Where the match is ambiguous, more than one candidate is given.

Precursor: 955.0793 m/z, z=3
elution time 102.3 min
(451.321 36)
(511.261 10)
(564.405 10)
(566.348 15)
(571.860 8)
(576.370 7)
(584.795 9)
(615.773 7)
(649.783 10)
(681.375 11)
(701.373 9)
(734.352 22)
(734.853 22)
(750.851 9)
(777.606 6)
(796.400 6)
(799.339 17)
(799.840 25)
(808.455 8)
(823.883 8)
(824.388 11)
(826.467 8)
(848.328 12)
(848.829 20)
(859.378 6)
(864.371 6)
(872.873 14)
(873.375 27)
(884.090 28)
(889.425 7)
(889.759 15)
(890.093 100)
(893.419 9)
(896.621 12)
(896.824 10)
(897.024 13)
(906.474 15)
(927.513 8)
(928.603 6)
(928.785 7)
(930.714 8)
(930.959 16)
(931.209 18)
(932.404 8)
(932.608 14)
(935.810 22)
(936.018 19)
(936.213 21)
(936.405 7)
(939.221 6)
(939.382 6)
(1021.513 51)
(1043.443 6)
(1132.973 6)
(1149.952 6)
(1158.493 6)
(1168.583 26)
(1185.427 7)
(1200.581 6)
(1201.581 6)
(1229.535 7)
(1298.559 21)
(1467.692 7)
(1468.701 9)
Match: [TMTpro]-C[Carbamidomethyl]VHFS[Phospho]DVS[Phospho]PSDFPQDDDK[TMTpro]
ID confidence: 0.99
Alternative assignments: none in contention
Modifications: a TMTpro tag on the N-terminus, carbamidomethylation on C1, phosphorylation on S5, phosphorylation on S8 and a TMTpro tag on K18
Chemical formula: C105[13C]14H179N25[15N]4O46P2S
Mass error: +1.9 ppm
Protein: Suppressor of forked domain-containing protein (PF3D7_0526500, Q8I3K0)
Measured neutral mass: 2862.216 Da
Assignments: y1 (451.321); y2 (566.348); y3 (681.375); y4 (796.400); y6 (1021.513); y6 2+ (511.261); y7 (1168.583); y7 2+ (584.795); y10 (1467.692); y10 2+ (734.352); b3 (701.373); b7 (1229.535); b11 2+ (848.328); b8-H3PO4 (1298.559); b8-H3PO4 2+ (649.783); b11-H3PO4 2+ (799.339); b12-H3PO4 2+ (872.873); y10 2+ isotope (734.853); b11-H3PO4 2+ isotope (799.840); b11 2+ isotope (848.829); b12-H3PO4 2+ isotope (873.375); y10 isotope (1468.701)

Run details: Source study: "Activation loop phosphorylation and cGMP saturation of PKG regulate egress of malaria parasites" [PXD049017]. Sample organism: Plasmodium falciparum 3D7. Experimental condition: strain: 3D7; material: schizonts; treatment: compound 2 for 2 h then washout for 15 min; extract: phosphopeptides (SMOAC TiO2 and Fe-NTA), high pH reversed-phase fraction; tmt mix: PKG-GFP control, pkg T695A and pkg T695E lines (rapamycin treated), 3 biological x 2 technical replicates; fraction: 4. Digestion protease: trypsin. Tandem mass spectra were obtained on Orbitrap Eclipse by means of CID fragmentation.